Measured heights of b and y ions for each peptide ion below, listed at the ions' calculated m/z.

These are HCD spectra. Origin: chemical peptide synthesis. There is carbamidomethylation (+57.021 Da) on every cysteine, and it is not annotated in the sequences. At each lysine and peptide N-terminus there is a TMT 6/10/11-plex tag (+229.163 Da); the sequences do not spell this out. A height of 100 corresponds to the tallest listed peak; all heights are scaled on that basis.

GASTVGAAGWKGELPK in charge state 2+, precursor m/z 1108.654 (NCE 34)
473.328 / 100 y2
546.308 / 35 b4
815.951 / 33 b13 2+
773.435 / 28 b7
702.398 / 23 b6
645.377 / 22 b5
586.413 / 21 y3
376.276 / 20 y1
772.477 / 20 y5
844.473 / 18 b8
1630.895 / 18 b13
872.493 / 17 b14 2+
1444.831 / 16 b11
901.494 / 15 b9
358.229 / 14 b2
445.261 / 13 b3
1129.734 / 13 y6
1372.835 / 12 y8
1087.573 / 11 b10
1571.931 / 11 y11
287.192 / 10 b1
1743.979 / 9 b14
722.919 / 8 b11 2+
1443.872 / 8 y9
786.469 / 6 y11 2+
686.921 / 5 y8 2+
930.043 / 5 y14 2+
1315.814 / 5 y7
1514.910 / 5 y10
715.455 / 4 y4
722.440 / 4 y9 2+
751.430 / 4 b12 2+
1501.853 / 4 b12
836.003 / 3 y12 2+
886.527 / 3 y13 2+
1670.999 / 3 y12
757.958 / 2 y10 2+
921.020 / 2 b15 2+
965.562 / 2 y15 2+
1772.047 / 1 y13

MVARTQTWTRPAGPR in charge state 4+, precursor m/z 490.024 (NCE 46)
497.283 / 100 y5
361.211 / 65 b1
460.279 / 54 b2
175.119 / 51 y1
400.230 / 37 y4
531.316 / 25 b3
329.193 / 22 y3
344.212 / 14 b4 2+
458.765 / 11 b6 2+
509.289 / 11 b7 2+
521.283 / 11 y9 2+
470.759 / 9 y8 2+
602.329 / 9 b8 2+
635.836 / 9 y11 2+
377.720 / 8 y7 2+
249.145 / 7 y5 2+
272.172 / 7 y2
585.312 / 7 y10 2+
652.853 / 5 b9 2+
394.736 / 4 b5 2+
327.196 / 3 y6 2+
487.605 / 3 b10 3+
499.939 / 3 y13 3+

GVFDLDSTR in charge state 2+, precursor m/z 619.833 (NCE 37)
363.199 / 100 y3
648.355 / 97 b4
876.466 / 62 b6
591.310 / 59 y5
175.119 / 42 y1
386.260 / 23 b2
287.192 / 17 b1
533.328 / 16 b3
761.440 / 14 b5
853.405 / 13 y7
963.498 / 10 b7
276.167 / 6 y2
478.226 / 5 y4
706.337 / 5 y6
952.473 / 5 y8

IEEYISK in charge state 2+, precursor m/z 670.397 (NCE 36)
463.308 / 100 y2
997.540 / 97 y6
764.403 / 91 b4
601.339 / 87 b3
343.254 / 71 b1
472.297 / 71 b2
739.455 / 69 y4
877.487 / 68 b5
576.392 / 52 y3
868.498 / 52 y5
376.276 / 47 y1
964.519 / 21 b6

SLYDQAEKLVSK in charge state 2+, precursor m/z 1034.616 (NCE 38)
708.377 / 100 b4
376.276 / 55 y1
463.308 / 54 y2
680.932 / 45 y8 2+
317.202 / 43 b1
430.286 / 36 b2
836.435 / 29 b5
562.376 / 28 y3
675.460 / 25 y4
1360.856 / 24 y8
593.350 / 22 b3
1032.718 / 21 y5
803.466 / 16 b10 2+
907.472 / 16 b6
1393.773 / 16 b8
1506.857 / 16 b9
753.932 / 15 b9 2+
1036.515 / 15 b7
1232.798 / 15 y7
697.390 / 14 b8 2+
616.903 / 12 y7 2+
1161.761 / 12 y6
1475.883 / 12 y9
1605.925 / 12 b10
819.977 / 11 y10 2+
581.384 / 9 y6 2+
846.982 / 9 b11 2+
1638.947 / 9 y10

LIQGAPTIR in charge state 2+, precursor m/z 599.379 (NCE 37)
175.119 / 100 y1
343.254 / 83 b1
712.456 / 60 b5
641.418 / 35 b4
456.338 / 34 b2
855.505 / 27 y8
742.421 / 23 y7
614.362 / 20 y6
486.303 / 15 y4
584.397 / 15 b3
910.556 / 15 b7
288.203 / 10 y2
557.341 / 5 y5

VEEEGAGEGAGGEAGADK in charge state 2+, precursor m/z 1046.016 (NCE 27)
376.276 / 100 y1
716.366 / 26 b4
1030.489 / 22 b8
1061.542 / 21 y10
690.398 / 20 y5
329.239 / 19 b1
458.281 / 18 b2
587.324 / 17 b3
844.425 / 15 b6
619.361 / 13 y4
933.484 / 12 y8
491.303 / 11 y2
1247.607 / 8 y12
1158.548 / 7 b10
1375.665 / 7 y14
773.388 / 6 b5
876.462 / 5 y7
901.446 / 5 b7
1401.633 / 5 b13
1715.756 / 5 b17
562.340 / 4 y3
1004.521 / 4 y9
1087.510 / 4 b9
819.441 / 3 y6
1190.585 / 3 y11
1215.569 / 2 b11
1318.644 / 2 y13
1472.670 / 2 b14
1504.708 / 2 y15
881.900 / 1 y17 2+
1272.591 / 1 b12
1633.750 / 1 y16

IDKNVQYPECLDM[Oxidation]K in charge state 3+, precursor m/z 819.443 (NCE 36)
578.858 / 100 b6 2+
660.390 / 49 b7 2+
514.829 / 29 b5 2+
465.295 / 22 b4 2+
458.281 / 17 b2
1156.709 / 17 b6
1137.548 / 13 y7
376.276 / 12 y1
523.311 / 12 y2
773.438 / 11 b9 2+
1319.772 / 11 b7
967.508 / 10 b12 2+
929.582 / 8 b4
1028.651 / 8 b5
853.453 / 7 b10 2+
343.254 / 6 b1
569.278 / 6 y7 2+
638.338 / 6 y3
911.453 / 5 y5
408.273 / 4 b3 2+
751.422 / 4 y4
909.995 / 3 b11 2+
1040.495 / 3 y6
1300.611 / 3 y8
650.809 / 2 y8 2+
708.916 / 2 b8 2+
815.539 / 2 b3
456.230 / 1 y5 2+
1000.023 / 1 y12 2+

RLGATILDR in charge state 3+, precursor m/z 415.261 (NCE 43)
175.119 / 100 y1
403.230 / 34 y3
364.734 / 22 b5 2+
516.314 / 15 y4
193.639 / 13 b1 2+
290.146 / 12 y2
617.362 / 9 y5
421.276 / 6 b6 2+
728.462 / 5 b5
745.420 / 5 y7
278.692 / 4 b3 2+
314.211 / 4 b4 2+
535.332 / 4 b8 2+
858.504 / 4 y8
386.271 / 3 b1
688.399 / 3 y6
841.546 / 3 b6
477.819 / 2 b7 2+
556.377 / 2 b3
627.414 / 2 b4